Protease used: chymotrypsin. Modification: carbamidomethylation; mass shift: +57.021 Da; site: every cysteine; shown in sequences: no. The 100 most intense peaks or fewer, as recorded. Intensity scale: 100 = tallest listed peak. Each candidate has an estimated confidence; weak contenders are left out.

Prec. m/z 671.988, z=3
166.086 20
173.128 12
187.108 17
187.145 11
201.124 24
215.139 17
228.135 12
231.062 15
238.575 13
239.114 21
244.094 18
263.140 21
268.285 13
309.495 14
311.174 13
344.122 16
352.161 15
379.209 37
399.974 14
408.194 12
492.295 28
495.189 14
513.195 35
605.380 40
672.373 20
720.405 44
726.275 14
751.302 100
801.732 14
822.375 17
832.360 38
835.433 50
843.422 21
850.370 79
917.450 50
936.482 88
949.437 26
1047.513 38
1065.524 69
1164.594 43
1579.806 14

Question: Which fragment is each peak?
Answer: 166.09: y1 +F, 379.21: y3 +RG, 492.30: y4 +I, 605.38: y5 +L, 720.41: y6 +D, 835.43: y7 +D, 936.48: y8 +T, 1065.52: y9 +E, 1164.59: y10 +V, 239.11: b2 +HT, 751.30: b8, 850.37: b9 +V, 949.44: b10 +V, 1047.51: y9-H2O, 832.36: b9-H2O, 822.38: a9, 231.06: int DD, 244.09: int GAD, 513.20: int PGGADD

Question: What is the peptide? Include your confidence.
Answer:
#1 HTPGGADDVVETDDLIRGF 0.99

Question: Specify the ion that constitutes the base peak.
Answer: You are looking at b8 at m/z 751.302, which corresponds to the first 8 residues (HTPGGADD), charge 1+.

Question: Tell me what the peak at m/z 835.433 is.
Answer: m/z 835.433 is labelled y7, which refers to the last 7 residues (DDLIRGF), charge 1+.